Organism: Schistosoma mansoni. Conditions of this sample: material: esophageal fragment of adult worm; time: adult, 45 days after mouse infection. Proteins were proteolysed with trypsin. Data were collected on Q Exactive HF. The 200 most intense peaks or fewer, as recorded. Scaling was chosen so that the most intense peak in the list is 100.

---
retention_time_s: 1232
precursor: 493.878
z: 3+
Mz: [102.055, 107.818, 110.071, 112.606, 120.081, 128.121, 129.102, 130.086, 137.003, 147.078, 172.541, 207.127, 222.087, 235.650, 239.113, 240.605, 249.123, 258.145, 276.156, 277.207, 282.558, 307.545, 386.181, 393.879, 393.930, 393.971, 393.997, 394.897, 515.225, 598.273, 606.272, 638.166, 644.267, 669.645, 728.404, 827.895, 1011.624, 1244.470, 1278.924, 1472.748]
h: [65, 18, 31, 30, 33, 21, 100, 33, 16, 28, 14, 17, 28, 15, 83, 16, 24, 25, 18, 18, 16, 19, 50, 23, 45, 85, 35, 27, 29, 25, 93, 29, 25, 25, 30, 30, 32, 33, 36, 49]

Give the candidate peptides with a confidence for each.
THFEEETSNEEK (prob. 99%)

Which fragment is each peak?
276.156 [y2] | 606.272 [y5] | 239.113 [b2] | 386.181 [b3] | 515.225 [b4] | 644.267 [b5] | 129.102 [y1-H2O] | 130.086 [y1-NH3] | 258.145 [y2-H2O] | 102.055 [immonium E] | 110.071 [immonium H] | 120.081 [immonium F]

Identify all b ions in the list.
b2, b3, b4 and b5.

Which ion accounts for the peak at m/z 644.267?
The identity of the m/z 644.267 peak is b5: the first 5 residues (THFEE), charge 1+.